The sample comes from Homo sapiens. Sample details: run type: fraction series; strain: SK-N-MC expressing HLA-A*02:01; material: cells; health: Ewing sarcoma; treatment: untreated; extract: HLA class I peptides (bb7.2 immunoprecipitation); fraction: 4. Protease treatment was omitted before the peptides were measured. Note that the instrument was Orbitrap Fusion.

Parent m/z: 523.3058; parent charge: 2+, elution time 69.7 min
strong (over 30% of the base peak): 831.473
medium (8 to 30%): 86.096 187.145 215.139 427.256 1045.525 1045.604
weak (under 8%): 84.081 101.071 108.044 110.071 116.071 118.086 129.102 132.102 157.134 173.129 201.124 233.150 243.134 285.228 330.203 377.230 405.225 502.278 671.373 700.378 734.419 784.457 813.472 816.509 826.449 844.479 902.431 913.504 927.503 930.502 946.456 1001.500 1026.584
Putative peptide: TLPGIHPPTL (confidence 0.99)
Theoretical neutral mass: 1044.5968 Da | Precursor mass error: +0.3 ppm | Bonds covered: 6 of 9 | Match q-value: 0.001 | From protein: Nucleolar protein 11 (NOL11, Q9H8H0) | Observed mass: 1044.597 Da | Residues whose order the peaks leave open: T1-L2, G4-H6
Ions assigned: 86.096 (L/I immonium); 110.071 (H immonium); 132.102 (y1); 187.145 (a2); 215.139 (b2); 233.150 (y2); 330.203 (y3); 405.225 (internal PGIH); 427.256 (y4); 502.278 (internal PGIHP); 734.419 (y7); 831.473 (y8); 1045.604 (precursor)